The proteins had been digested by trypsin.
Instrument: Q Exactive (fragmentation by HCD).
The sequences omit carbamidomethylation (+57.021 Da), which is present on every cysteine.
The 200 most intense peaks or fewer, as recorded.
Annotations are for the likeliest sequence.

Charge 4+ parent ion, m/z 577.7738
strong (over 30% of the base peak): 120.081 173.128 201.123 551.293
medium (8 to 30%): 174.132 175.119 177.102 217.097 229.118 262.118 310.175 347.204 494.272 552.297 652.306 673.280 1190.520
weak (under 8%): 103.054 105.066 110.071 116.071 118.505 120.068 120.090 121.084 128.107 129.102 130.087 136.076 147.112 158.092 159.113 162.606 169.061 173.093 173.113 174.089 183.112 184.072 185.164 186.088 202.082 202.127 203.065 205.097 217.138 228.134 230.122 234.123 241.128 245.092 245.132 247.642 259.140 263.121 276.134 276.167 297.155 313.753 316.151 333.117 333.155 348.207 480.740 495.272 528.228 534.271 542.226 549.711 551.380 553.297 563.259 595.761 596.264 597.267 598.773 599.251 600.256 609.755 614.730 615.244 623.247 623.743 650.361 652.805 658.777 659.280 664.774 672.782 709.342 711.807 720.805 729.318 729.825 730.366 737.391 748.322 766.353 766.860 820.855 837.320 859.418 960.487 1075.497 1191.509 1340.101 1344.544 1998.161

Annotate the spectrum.
175.12: y1
276.17: y2
347.20: y3
494.27: y4
247.64: y4^2
551.29: y5
650.36: y6
737.39: y7
262.12: b2
333.16: b3
549.71: b10^2
623.25: b11^2
1344.54: b12
672.78: b12^2
729.32: b13^2
158.09: y1-NH3
259.14: y2-NH3
534.27: y5-NH3
245.09: b2-NH3
614.73: b11-NH3^2
720.81: b13-NH3^2
820.86: b15-H2O^2
234.12: a2
173.09: int. AT
174.09: int. NS-CO
177.10: int. GF-CO
184.07: int. NS-H2O
186.09: int. NA
202.08: int. NS
203.07: int. DS
205.10: int. GF
228.13: int. LN
276.13: int. GFA
110.07: immonium H
120.08: immonium F
121.08: immonium F isotope
263.12: b2 isotope
348.21: y3 isotope
495.27: y4 isotope
552.30: y5 isotope
553.30: y5 2nd isotope
623.74: b11^2 isotope
729.83: b13^2 isotope

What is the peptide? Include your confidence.
FNADSDSSHHFVLNSVGFATR
How sure: 99%
Likely interfering peptide: SIDLLDDTEYKEYK, charge 3, m/z 577.95; its peaks: y1 147.11, b2 201.12, y2 310.18, b3 316.15, y6 859.42, y8 1075.50, y9 1190.52